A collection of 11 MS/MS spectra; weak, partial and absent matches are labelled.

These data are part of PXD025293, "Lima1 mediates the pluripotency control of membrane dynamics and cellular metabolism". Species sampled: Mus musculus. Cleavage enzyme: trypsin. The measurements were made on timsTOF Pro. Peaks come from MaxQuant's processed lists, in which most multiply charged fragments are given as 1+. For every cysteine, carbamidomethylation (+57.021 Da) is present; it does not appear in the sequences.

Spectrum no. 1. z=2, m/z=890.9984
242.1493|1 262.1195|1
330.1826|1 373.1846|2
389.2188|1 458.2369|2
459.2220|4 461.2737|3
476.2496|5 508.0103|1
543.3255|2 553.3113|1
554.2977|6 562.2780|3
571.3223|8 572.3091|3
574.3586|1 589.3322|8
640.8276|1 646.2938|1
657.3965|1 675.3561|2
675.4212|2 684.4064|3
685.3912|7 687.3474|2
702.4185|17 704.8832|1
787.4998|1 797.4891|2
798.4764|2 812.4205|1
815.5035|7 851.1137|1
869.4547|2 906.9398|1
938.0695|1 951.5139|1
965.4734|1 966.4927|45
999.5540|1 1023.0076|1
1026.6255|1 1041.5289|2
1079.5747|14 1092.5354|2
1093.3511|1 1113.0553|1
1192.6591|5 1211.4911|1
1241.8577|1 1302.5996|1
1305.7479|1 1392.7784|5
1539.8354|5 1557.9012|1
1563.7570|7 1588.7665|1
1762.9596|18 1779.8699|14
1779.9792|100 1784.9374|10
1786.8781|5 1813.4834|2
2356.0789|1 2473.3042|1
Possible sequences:
#1 QIFSLIIPGHINCIR (0.99)
Modifications: only the fixed ones
Elemental formula: C81H133N23O20S
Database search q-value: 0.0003
Peak assignments: {"b2": 242.15, "b3": 389.22, "b4-H2O": 458.24, "b4-NH3": 459.22, "internal-IFSL": 461.27, "b4": 476.25, "y4": 562.28, "b5-H2O": 571.32, "b5-NH3": 572.31, "b5": 589.33, "y5": 675.36, "b6-H2O": 684.41, "b6-NH3": 685.39, "b6": 702.42, "b7-H2O": 797.49, "b7-NH3": 798.48, "y6": 812.42, "b7": 815.50, "y8": 966.49, "y9": 1079.57, "y10": 1192.66, "y11": 1305.75, "y12": 1392.78, "y13": 1539.84}

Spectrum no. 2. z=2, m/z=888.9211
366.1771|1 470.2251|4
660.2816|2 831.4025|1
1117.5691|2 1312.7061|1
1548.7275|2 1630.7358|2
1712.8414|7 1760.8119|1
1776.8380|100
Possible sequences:
#1 DIHFM(ox)PCSGLTGANLK (0.80)
#2 DIHFM(ox)PCSGLTGANIK (0.10)
Peak assignments, taking the likeliest candidate: {"b3": 366.18, "b5": 660.28, "y15^2": 831.40, "y11": 1117.57, "y14": 1548.73, "b15": 1630.74, "precursor": 1776.84}

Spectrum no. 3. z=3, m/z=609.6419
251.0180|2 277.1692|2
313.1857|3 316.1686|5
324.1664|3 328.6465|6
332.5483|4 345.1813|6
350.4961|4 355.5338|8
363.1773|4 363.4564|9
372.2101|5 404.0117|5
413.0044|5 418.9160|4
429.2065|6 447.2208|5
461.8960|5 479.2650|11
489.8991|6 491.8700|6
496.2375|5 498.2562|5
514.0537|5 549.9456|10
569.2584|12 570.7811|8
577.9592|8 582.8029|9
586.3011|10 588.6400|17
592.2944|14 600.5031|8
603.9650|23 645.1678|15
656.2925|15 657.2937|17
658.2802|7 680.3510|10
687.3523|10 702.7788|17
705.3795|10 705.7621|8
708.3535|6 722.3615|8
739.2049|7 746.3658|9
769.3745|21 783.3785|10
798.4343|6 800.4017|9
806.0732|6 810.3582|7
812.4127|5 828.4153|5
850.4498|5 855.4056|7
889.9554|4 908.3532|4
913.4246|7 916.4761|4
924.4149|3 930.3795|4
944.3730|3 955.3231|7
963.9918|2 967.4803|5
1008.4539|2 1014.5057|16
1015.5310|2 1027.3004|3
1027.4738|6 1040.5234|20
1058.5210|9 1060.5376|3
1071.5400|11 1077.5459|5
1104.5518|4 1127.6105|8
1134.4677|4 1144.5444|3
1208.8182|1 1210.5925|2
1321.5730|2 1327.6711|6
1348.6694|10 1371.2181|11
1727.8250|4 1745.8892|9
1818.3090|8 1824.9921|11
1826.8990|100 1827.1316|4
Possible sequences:
#1 VELHAHLNGSISSSTM(ox)K (0.99)
Modifications: oxidation on M16
Elemental formula: C76H127N23O27S
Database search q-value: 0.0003
Peak assignments: {"y6^2": 328.65, "b4": 479.27, "y5": 569.26, "y11^2": 570.78, "y6-CH4SO": 592.29, "precursor-NH3^3": 603.97, "y6": 656.29, "b6": 687.35, "y7-CH4SO": 705.38, "b14-NH3^2": 708.35, "y7": 769.37, "y16-H2O^2": 855.41, "y9": 913.42, "y10": 1027.47, "b10-H2O": 1040.52, "b10": 1058.52, "b13-H2O": 1327.67, "y13": 1348.67, "y16": 1727.83, "precursor": 1826.90}

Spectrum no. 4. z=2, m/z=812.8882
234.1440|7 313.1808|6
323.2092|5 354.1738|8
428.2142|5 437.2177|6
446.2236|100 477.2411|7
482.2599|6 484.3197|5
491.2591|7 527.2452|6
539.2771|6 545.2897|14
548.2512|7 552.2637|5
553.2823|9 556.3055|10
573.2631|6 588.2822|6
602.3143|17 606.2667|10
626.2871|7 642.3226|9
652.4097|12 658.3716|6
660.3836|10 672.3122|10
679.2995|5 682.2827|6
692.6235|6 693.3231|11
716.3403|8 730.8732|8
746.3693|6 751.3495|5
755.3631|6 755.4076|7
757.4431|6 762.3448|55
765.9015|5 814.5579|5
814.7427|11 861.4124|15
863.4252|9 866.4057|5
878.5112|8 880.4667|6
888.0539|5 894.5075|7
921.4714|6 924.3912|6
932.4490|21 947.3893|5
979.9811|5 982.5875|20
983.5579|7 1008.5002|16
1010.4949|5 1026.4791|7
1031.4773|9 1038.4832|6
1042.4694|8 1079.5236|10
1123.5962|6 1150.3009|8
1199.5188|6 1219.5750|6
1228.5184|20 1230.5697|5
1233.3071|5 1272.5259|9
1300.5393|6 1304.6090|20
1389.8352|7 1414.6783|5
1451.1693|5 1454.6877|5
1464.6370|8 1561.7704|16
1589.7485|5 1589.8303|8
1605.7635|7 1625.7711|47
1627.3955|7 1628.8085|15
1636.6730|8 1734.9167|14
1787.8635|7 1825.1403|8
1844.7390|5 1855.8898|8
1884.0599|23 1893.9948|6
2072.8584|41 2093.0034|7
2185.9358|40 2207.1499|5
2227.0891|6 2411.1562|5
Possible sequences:
#1 ILDGM(ox)FAVCGVPDSK (0.99)
Modifications: oxidation on M5
Elemental formula: C70H113N17O23S2
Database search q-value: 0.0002
Peak assignments: {"y2": 234.14, "y4-H2O": 428.21, "y4": 446.22, "b5-CH4SO": 482.26, "y5": 545.29, "y6": 602.31, "b6": 693.32, "y7": 762.34, "y8": 861.41, "b8": 863.43, "y9": 932.45, "y10": 1079.52, "y12-CH4SO": 1219.58}

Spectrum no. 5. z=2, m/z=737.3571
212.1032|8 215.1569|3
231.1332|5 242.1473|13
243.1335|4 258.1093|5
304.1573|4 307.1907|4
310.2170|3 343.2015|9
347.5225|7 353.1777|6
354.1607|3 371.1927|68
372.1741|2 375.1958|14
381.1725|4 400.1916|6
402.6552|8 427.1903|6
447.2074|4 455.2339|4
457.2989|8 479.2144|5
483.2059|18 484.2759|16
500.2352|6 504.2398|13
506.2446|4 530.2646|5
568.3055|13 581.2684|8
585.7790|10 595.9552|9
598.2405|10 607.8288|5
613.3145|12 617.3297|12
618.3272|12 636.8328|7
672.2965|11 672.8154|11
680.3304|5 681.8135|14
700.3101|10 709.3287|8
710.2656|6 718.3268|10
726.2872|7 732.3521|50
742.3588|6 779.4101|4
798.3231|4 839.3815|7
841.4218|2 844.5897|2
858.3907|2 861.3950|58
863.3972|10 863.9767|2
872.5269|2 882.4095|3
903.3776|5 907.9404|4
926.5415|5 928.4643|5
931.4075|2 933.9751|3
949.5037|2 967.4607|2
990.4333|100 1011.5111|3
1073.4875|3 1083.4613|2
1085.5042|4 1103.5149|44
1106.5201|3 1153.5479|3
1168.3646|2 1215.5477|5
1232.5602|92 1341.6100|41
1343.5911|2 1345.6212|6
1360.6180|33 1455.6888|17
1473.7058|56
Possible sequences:
#1 LEQLQGPQEM(ox)ER (0.90)
Modifications: oxidation on M10
Elemental formula: C60H100N18O23S
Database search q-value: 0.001
Peak assignments: {"b2": 243.13, "a3": 343.20, "b3-H2O": 353.18, "b3": 371.19, "b4": 484.28, "y11-NH3^2": 672.30, "y8": 990.43, "y9-H2O": 1085.50, "y9": 1103.51, "y11-NH3": 1343.59, "y11": 1360.62, "precursor": 1473.71}

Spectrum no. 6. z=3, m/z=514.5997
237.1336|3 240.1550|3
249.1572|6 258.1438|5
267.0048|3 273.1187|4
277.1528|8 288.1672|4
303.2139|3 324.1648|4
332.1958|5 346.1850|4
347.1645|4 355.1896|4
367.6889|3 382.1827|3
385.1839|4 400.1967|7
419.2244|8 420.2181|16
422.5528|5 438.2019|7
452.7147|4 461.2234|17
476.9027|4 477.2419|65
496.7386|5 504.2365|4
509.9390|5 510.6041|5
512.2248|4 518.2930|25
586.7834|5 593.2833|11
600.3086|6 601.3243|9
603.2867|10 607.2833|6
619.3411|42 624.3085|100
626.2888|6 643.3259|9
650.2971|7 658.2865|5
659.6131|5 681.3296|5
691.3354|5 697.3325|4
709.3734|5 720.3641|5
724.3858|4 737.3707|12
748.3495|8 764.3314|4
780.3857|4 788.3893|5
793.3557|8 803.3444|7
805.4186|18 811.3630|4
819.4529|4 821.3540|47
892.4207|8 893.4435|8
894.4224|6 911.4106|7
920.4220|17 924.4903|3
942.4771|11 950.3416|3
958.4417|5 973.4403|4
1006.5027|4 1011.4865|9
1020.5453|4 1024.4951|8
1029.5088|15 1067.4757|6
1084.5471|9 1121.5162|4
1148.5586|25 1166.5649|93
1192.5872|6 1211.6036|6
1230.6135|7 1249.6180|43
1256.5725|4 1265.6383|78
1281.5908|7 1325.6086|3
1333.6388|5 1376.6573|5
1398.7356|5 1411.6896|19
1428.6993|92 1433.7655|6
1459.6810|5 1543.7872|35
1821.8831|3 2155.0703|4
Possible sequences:
#1 IYVHSHWTVSGQK (0.99)
Modifications: none
Elemental formula: C71H104N20O19
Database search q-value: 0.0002
Peak assignments: {"internal-VH": 237.13, "a2": 249.16, "y2-NH3": 258.14, "internal-SGQ": 273.12, "b2": 277.15, "internal-VHS": 324.16, "y3": 332.20, "internal-YVH": 400.20, "y4": 419.22, "y11^3": 422.55, "internal-VHSH": 461.22, "y12^3": 476.90, "internal-SHWT": 512.22, "y5": 518.29, "b5": 600.31, "y6-H2O": 601.32, "y6": 619.34, "y11-H2O^2": 624.31, "a6": 709.37, "b6": 737.37, "y7-NH3": 788.39, "y7": 805.42, "y8": 942.48, "y9-H2O": 1011.49, "b8": 1024.50, "y9": 1029.51, "y10-H2O": 1148.56, "y10": 1166.56, "b10-H2O": 1192.59, "b11-H2O": 1249.62, "y11": 1265.64, "y12": 1428.70}

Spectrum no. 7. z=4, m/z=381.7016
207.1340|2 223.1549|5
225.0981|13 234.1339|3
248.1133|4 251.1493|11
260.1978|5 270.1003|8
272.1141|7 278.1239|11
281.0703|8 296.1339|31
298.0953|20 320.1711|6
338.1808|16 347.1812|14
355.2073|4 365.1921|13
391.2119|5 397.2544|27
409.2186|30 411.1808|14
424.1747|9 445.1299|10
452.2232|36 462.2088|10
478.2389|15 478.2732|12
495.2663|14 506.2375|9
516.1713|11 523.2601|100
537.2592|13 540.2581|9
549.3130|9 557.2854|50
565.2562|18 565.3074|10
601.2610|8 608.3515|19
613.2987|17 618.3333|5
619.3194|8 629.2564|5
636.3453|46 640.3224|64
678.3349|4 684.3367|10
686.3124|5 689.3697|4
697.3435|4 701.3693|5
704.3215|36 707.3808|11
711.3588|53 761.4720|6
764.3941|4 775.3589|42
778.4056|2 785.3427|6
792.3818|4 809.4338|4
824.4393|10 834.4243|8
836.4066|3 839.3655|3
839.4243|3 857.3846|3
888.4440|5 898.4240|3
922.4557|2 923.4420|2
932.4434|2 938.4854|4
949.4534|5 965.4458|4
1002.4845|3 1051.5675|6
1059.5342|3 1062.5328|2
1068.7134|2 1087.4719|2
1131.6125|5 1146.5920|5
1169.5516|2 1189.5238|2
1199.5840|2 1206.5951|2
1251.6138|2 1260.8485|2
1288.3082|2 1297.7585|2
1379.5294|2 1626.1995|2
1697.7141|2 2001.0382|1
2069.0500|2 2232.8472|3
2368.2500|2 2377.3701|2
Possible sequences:
#1 LASHLNLAM(ox)CHLK (0.99)
Modifications: oxidation on M9
Elemental formula: C65H110N20O18S2
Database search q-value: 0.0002
Peak assignments: {"y2": 260.20, "internal-ASH-H2O": 278.12, "internal-ASH": 296.13, "internal-SHL-H2O": 320.17, "internal-SHL": 338.18, "internal-HLN": 365.19, "b4-H2O": 391.21, "y3": 397.25, "b4": 409.22, "internal-CHL": 411.18, "internal-M(ox)CH": 445.13, "internal-SHLN": 452.22, "internal-HLNL": 478.27, "internal-AM(ox)CH": 516.17, "y4-NH3": 540.26, "y4": 557.29, "a6": 608.35, "b6-H2O": 618.33, "b6-NH3": 619.32, "b6": 636.35, "y5-CH4SO": 640.32, "y12-NH3^2": 697.34, "y5": 704.32, "y6-CH4SO": 711.36, "y6": 775.36, "y7-CH4SO": 824.44, "y7": 888.44, "y8-CH4SO": 938.49, "y8": 1002.48, "y9-CH4SO": 1051.57}

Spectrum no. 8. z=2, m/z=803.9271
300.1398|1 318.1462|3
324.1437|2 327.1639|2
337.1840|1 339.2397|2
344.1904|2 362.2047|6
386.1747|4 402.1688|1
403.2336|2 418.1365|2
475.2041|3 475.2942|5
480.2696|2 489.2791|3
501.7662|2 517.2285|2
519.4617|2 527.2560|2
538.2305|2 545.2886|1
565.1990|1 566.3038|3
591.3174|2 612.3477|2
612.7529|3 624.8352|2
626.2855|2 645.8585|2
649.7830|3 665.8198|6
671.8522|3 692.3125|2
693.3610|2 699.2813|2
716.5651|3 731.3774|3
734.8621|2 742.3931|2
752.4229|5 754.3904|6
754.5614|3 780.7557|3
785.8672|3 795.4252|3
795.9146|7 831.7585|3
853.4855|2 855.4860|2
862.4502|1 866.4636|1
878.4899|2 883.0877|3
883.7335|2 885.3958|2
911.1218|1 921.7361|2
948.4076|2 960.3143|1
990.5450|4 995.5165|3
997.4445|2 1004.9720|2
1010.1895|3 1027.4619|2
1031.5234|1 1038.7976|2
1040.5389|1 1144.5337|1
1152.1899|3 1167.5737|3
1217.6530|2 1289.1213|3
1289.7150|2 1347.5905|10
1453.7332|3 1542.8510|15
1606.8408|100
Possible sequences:
#1 VM(ox)ALWHQLHINTK (0.90)
Modifications: oxidation on M2
Elemental formula: C73H115N21O18S
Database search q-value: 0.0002
Peak assignments: {"b3-H2O": 300.14, "b3": 318.15, "y3-H2O": 344.19, "y3": 362.20, "y4": 475.29, "y5": 612.35, "b11-NH3^2": 671.85, "y12^2": 754.39, "precursor-NH3^2": 795.43, "y7": 853.49, "y8": 990.55, "b8": 995.52, "y10": 1289.72}

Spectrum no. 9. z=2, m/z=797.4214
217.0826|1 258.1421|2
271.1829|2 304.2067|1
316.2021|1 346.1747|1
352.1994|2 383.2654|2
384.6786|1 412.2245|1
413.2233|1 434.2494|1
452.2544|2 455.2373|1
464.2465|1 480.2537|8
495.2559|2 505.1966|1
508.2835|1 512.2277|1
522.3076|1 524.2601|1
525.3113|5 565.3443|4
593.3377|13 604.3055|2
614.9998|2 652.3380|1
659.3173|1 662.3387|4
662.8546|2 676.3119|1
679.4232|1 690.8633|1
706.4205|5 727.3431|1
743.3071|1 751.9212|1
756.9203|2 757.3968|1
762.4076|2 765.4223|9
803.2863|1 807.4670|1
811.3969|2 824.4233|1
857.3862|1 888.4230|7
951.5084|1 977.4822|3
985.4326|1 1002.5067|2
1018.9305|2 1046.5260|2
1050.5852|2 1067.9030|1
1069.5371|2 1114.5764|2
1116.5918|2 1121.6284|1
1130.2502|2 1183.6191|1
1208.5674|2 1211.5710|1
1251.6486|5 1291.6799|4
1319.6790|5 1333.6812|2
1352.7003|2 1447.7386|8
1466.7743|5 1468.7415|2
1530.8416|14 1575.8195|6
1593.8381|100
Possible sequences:
#1 AGLTHIITM(ox)DLHQK (0.50)
#2 AGLTHLITM(ox)DLHQK (0.50)
Peak assignments, taking the likeliest candidate: {"y2-NH3": 258.14, "y3": 412.22, "b5": 480.25, "y4-NH3": 508.28, "y4": 525.31, "a6": 565.34, "b6": 593.34, "b7": 706.42, "precursor-CH4SO^2": 765.42, "b8": 807.47, "y7-CH4SO": 824.42, "y7": 888.42, "y9-CH4SO": 1050.59, "b10": 1069.54, "y9": 1114.58, "y10": 1251.65, "a12": 1291.68, "b12": 1319.68, "y11": 1352.70, "b13": 1447.74, "precursor": 1593.84}

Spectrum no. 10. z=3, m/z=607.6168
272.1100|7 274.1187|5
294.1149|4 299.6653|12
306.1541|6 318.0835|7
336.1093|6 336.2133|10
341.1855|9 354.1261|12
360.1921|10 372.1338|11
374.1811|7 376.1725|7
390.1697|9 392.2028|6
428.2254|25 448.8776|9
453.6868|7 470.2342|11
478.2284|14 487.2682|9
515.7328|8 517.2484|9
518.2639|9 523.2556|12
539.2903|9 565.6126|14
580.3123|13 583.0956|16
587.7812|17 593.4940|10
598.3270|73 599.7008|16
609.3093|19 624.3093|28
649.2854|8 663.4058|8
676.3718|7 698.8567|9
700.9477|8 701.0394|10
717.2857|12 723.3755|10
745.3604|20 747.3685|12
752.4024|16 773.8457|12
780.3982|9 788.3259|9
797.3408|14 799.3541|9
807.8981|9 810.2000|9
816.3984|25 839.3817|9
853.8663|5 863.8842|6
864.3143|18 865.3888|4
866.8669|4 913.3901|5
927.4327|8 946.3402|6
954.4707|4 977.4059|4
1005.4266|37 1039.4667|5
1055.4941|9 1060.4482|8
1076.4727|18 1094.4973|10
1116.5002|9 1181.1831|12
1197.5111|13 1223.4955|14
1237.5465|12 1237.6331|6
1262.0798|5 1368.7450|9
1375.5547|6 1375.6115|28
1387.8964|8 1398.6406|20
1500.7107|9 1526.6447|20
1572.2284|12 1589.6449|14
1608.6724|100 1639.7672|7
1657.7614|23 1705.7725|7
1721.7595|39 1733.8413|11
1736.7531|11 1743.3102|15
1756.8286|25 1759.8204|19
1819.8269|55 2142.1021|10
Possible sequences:
#1 VLM(ox)SHYEEAM(ox)GLSGHK (0.99)
Modifications: oxidation on M3 and oxidation on M10
Elemental formula: C77H121N21O26S2
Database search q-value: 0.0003
Peak assignments: {"y6^2": 299.67, "y3": 341.19, "b3": 360.19, "internal-M(ox)SH": 372.13, "b6^2": 374.18, "y4": 428.23, "y6-H2O": 580.31, "y6": 598.33, "y7": 745.36, "y8-CH4SO": 752.40, "y8": 816.40, "y9-H2O": 927.43, "b8": 1005.43, "b9": 1076.47, "b10": 1223.50, "y11": 1237.55, "b12-H2O": 1375.61, "y14": 1608.67, "y15-CH4SO": 1657.76, "y15": 1721.76}

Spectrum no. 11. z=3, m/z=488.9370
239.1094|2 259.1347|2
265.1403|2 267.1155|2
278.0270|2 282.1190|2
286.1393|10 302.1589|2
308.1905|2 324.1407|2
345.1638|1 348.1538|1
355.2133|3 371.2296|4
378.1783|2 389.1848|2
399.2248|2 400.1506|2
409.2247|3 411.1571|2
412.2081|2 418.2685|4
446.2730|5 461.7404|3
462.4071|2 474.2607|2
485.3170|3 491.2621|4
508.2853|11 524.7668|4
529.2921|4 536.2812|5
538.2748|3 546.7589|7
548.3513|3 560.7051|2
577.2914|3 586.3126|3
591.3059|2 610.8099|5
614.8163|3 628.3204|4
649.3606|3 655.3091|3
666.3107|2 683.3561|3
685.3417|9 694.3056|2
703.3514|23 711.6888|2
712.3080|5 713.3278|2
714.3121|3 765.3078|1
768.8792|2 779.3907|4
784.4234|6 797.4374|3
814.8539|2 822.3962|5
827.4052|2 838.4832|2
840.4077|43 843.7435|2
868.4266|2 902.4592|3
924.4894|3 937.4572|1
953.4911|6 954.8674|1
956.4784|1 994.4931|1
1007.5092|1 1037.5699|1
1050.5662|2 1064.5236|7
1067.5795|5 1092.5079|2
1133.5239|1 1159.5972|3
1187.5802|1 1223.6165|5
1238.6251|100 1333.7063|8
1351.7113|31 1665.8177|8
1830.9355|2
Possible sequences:
#1 IIGDLLHFQGSHK (0.99)
Modifications: none
Elemental formula: C67H105N19O18
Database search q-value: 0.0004
Peak assignments: {"internal-GSH": 282.12, "internal-IGD": 286.14, "a4": 371.23, "b4": 399.22, "y5-H2O": 538.27, "y10^2": 591.31, "y11-H2O^2": 610.81, "y6-H2O": 685.34, "y6": 703.35, "y7-H2O": 822.40, "y7": 840.41, "y8": 953.49, "b9": 1037.57, "y11": 1238.63, "y12-H2O": 1333.71, "y12": 1351.71}